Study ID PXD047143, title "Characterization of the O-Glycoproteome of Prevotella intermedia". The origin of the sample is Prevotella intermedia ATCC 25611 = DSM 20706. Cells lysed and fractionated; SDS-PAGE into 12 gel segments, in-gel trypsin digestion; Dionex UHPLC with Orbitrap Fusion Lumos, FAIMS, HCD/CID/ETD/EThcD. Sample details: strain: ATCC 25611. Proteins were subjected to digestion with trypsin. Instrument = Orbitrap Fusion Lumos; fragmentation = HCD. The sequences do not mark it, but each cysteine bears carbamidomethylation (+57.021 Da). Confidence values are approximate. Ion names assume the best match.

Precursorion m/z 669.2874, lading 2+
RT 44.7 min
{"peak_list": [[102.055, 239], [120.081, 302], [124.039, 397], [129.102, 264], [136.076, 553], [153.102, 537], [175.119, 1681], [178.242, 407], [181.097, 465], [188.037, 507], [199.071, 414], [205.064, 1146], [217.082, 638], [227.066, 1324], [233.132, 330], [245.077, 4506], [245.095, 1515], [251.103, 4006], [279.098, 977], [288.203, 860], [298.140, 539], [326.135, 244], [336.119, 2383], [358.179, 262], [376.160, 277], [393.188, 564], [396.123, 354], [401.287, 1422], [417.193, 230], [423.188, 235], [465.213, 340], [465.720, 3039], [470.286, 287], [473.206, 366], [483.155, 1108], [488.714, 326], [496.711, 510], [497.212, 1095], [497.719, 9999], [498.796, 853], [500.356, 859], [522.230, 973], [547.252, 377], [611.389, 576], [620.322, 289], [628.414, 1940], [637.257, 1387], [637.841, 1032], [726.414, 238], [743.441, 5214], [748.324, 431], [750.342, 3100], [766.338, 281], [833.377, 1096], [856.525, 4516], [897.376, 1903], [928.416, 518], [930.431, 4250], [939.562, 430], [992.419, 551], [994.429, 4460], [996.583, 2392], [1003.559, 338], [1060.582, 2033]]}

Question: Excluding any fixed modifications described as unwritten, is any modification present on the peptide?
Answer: Yes, the peptide has oxidation on M5 and dioxidation on W9.

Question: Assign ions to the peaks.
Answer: y1 +R (175.12); y2 +W[Dioxidation] (393.19); y3 +E (522.23); y4 +D (637.26); y5 +L (750.34); y6 +M[Oxidation] (897.38); y7 +P (994.43); y7^2 (497.72); y8^2 +V (547.25); b2 +ED (245.08); y2-NH3 (376.16); y6-CH4SO (833.38); y7-CH4SO (930.43); y7-CH4SO^2 (465.72); y7-H2O^2 (488.71); b2-H2O (227.07); b3-H2O (326.14); b4-H2O (423.19); a1 (102.06); a2 (217.08); PM[Oxidation]L internal (358.18); PM[Oxidation]LD internal (473.21)

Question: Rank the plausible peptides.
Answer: EDVPM[Oxidation]LDEW[Dioxidation]R - probable

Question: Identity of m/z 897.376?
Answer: That peak, m/z 897.376, is y6: the last 6 residues (MLDEWR), charge 1+.

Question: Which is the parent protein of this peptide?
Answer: Orotate phosphoribosyltransferase (pyrE, A0A0H5B1T6), residues 193 to 202.

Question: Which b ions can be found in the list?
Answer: b2.